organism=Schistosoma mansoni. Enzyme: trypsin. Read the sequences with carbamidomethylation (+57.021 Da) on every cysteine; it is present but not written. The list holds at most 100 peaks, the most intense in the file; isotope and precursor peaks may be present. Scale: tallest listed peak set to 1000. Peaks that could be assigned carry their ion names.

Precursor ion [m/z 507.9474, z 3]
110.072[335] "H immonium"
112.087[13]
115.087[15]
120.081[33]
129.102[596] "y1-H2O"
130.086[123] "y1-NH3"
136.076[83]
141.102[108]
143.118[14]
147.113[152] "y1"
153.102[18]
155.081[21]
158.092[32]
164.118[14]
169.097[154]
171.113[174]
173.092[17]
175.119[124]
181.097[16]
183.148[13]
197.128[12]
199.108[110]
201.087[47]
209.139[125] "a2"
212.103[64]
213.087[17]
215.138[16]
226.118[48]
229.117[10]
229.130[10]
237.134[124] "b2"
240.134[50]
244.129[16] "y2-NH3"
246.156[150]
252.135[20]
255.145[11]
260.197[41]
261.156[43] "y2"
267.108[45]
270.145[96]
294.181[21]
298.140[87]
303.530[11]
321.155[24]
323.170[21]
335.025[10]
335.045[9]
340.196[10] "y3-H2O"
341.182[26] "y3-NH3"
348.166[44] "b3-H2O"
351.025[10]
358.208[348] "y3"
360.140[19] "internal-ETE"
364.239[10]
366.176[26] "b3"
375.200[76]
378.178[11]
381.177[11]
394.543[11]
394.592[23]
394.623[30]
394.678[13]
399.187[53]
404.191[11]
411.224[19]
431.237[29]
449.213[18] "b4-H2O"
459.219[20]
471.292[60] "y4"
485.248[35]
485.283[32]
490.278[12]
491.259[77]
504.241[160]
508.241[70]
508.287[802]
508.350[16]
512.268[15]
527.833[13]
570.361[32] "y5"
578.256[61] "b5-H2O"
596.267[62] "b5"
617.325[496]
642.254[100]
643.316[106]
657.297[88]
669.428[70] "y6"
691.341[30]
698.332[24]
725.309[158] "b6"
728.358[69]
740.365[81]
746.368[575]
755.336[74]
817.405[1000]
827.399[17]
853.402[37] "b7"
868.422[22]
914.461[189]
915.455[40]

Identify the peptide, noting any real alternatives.
HVETEEKVVLPNK (prob. 99%)

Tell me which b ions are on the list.
b2, b3, b5, b6 and b7.

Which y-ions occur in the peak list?
y1, y2, y3, y4, y5 and y6.